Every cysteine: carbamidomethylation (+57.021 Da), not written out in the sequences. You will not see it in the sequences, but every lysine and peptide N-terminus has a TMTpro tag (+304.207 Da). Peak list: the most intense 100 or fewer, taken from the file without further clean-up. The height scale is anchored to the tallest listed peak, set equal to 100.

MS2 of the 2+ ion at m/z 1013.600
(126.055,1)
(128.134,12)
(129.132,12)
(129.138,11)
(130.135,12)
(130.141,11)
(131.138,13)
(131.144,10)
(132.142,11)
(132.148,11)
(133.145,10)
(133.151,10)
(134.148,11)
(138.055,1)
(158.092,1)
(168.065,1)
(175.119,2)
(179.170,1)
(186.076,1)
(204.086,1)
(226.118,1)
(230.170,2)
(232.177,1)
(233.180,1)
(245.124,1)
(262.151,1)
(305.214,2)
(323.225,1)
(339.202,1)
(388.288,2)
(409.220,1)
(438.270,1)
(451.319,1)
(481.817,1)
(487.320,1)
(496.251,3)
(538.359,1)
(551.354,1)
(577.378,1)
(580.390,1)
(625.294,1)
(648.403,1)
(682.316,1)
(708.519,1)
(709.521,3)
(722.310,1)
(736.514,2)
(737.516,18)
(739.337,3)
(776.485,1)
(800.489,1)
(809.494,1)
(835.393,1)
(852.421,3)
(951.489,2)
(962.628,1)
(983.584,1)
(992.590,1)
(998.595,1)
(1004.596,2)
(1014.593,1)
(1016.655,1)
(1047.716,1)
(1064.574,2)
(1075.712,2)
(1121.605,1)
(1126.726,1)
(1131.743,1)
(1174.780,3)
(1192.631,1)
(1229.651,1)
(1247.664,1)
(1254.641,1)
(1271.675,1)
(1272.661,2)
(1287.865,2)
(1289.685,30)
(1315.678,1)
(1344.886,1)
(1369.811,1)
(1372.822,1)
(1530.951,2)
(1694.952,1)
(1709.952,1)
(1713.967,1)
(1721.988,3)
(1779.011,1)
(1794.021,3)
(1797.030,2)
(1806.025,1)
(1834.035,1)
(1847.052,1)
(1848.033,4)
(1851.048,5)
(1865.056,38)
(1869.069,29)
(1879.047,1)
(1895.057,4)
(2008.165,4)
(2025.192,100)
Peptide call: KPQLVIGGESFSR (99%)
Elemental formula: C79[13C]14H154N20[15N]4O25
Calculated mass: 2025.1868 Da
Share of listed intensity explained: 51%
Cleavages seen: 12 of 12
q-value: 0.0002
Protein's organism: Rattus norvegicus
Precursor neutral mass: 2025.185 Da
Residues the ladder does not order: none
Fragment matches:
128.134,tag reporter
129.132,tag reporter
129.138,tag reporter
130.135,tag reporter
130.141,tag reporter
131.138,tag reporter
131.144,tag reporter
132.142,tag reporter
132.148,tag reporter
133.145,tag reporter
133.151,tag reporter
134.148,tag reporter
158.092,y1-17
175.119,y1
245.124,y2-17
262.151,y2
305.214,tag ion
339.202,internal PQL
409.220,y3
438.270,internal PQLV
496.251,y4
551.354,internal PQLVI
625.294,y5
682.316,y6
709.521,a1
722.310,y7-17
737.516,b1
739.337,y7
800.489,b10-18^2
809.494,b10^2
835.393,y8-17
852.421,y8
951.489,y9
962.628,b3
1004.596,p-18^2
1047.716,a4
1064.574,y10
1075.712,b4
1174.780,b5
1192.631,y11
1271.675,y12-18
1272.661,y12-17
1287.865,b6
1289.685,y12
1344.886,b7
1530.951,b9

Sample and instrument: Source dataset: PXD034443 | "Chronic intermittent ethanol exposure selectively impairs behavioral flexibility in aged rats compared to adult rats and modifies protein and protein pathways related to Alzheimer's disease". The sample was sourced from Rattus norvegicus. Sample details: material: hippocampus; time: aged (70 weeks old at start); tmt mix: ethanol gavage and water gavage rats; fraction: 16. The enzyme used for digestion was trypsin. Instrument | Q Exactive HF.